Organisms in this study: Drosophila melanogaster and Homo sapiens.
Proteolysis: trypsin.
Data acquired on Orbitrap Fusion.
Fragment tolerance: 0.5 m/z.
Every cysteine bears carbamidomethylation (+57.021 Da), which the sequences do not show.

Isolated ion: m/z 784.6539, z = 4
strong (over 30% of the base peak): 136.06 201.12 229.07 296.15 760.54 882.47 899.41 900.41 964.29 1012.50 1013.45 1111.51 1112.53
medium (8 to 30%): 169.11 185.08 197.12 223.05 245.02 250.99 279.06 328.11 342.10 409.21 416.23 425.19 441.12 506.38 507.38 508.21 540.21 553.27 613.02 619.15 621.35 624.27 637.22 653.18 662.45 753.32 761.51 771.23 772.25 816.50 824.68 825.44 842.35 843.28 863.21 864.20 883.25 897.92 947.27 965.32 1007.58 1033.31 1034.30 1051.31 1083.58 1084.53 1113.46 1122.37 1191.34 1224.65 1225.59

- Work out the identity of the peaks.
  416.23	y(4)+
553.27	y(5)+
624.27	y(6)+
771.23	y(7)+
842.35	y(8)+
899.41	y(9)+
1012.50	y(10)+
1111.51	y(11)+
1224.65	y(12)+
613.02	y(12)++
662.45	y(13)++
760.54	y(15)++
882.47	y(17)++
229.07	b(2)+
328.11	b(3)+
425.19	b(4)+
619.15	b(6)+
863.21	b(8)+
1051.31	b(10)+
1122.37	b(11)+
753.32	y(7)-H2O+
1191.34	b(12)-H2O+
897.92	b(17)-H2O++
201.12	a(2)+
825.44	y(16)++ or y(8)-NH3+
964.29	b(9)+ or y(18)++
1007.58	y(19)++ or y(29)+++
136.06	immonium Y
843.28	y(8)+ 13C
900.41	y(9)+ 13C
1013.45	y(10)+ 13C
1112.53	y(11)+ 13C
1225.59	y(12)+ 13C

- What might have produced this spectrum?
    DLVPHGDETSASYDEPVVIVIGAFAHGVLK | secure